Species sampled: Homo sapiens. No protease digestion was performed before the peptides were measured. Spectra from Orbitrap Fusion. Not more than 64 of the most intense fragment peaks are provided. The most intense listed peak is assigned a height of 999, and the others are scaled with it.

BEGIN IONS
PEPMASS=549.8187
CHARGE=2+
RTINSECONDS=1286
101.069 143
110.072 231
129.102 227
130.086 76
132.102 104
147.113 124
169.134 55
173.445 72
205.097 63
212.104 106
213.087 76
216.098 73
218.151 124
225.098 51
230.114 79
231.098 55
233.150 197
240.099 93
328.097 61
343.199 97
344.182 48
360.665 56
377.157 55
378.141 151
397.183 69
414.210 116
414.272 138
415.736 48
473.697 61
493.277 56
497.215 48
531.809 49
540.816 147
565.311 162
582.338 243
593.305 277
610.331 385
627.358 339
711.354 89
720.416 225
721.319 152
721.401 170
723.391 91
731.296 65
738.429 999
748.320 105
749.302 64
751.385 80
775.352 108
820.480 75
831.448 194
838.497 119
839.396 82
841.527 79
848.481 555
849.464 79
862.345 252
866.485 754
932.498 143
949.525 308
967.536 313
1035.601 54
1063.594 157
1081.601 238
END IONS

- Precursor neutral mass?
  The value is 1097.623 Da, the product of (m/z − 1.00728) and 2.

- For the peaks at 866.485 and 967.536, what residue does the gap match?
  gap=101.051; residue=threonine (T); residue mass=101.048

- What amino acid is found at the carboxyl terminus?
  Leucine or isoleucine (L/I)

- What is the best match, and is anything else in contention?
  QERPVKQTI
Probability: 99%

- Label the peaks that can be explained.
  a1 at 101.07; y1 at 132.10; a2 at 230.11; y2 at 233.15; b2-H2O at 240.10; y3-H2O at 343.20; y3-NH3 at 344.18; b3-NH3 at 397.18; b3 at 414.21; precursor-H2O++ at 540.82; a5 at 582.34; b5-NH3 at 593.31; b5 at 610.33; b6-H2O at 720.42; b6-NH3 at 721.40; b6 at 738.43; a7 at 838.50; y7 at 841.53; b7-H2O at 848.48; b7-NH3 at 849.46; b7 at 866.49; b8-H2O at 949.53; b8 at 967.54

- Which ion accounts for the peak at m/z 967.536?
  m/z 967.536 is labelled b8, which refers to the first 8 residues (QERPVKQT), charge 1+.

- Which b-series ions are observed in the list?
  b3, b5, b6, b7 and b8.